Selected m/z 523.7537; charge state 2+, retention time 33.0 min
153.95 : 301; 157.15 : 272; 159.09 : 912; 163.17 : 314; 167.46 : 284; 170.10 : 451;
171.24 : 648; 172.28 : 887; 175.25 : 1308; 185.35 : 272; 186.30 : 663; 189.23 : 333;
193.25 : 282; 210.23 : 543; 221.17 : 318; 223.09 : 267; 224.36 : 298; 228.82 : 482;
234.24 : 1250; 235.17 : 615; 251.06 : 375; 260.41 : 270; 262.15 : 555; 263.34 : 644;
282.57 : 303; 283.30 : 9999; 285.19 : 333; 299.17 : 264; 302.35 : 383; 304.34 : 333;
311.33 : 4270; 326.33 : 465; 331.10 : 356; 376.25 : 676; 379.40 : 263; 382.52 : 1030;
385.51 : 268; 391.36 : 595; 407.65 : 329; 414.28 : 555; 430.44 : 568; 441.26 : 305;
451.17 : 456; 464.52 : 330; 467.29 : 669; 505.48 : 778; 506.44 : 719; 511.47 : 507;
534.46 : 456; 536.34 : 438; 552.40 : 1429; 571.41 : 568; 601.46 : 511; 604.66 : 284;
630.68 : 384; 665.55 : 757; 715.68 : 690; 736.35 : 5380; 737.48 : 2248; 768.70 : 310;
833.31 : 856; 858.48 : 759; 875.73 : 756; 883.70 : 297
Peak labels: y1 +R = 175.25, y2 +E = 304.34, y4 +TM(ox) = 552.40, y5 +I = 665.55, y6 +A = 736.35, y7 +F = 883.70, b2 +YF = 311.33, b3 +A = 382.52, y4-H2O = 534.46, a2 = 283.30, y6 isotope = 737.48
Best candidate: YFAITM(ox)ER
ID confidence: near certain
Other candidates: none
PTMs: oxidation on M6; Calculated monoisotopic mass: 1045.4903 Da; Precursor error: +2.5 ppm; Share of listed intensity explained: 51%; Bonds covered: 6 of 7; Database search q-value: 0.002; Protein match: Succinate--CoA ligase [ADP-forming] subunit beta, mitochondrial (Sucla2, Q9Z2I9); Protein's organism: Mus musculus; Measured neutral mass: 1045.493 Da; Residues the ladder does not order: T5-M6

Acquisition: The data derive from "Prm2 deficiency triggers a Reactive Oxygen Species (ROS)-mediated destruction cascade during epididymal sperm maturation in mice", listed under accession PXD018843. Source species: Mus musculus. The study asks how loss of protamine 2 causes secondary sperm defects in mice. Epididymal sperm proteomes of Prm2-deficient, heterozygous and wild-type males were compared by label-free quantitative proteomics. Protein digestion was performed with trypsin. Fragmentation was carried out by CID, with LTQ Orbitrap Elite as the instrument. Fragments were measured at unit resolution, so match them within 0.5 m/z.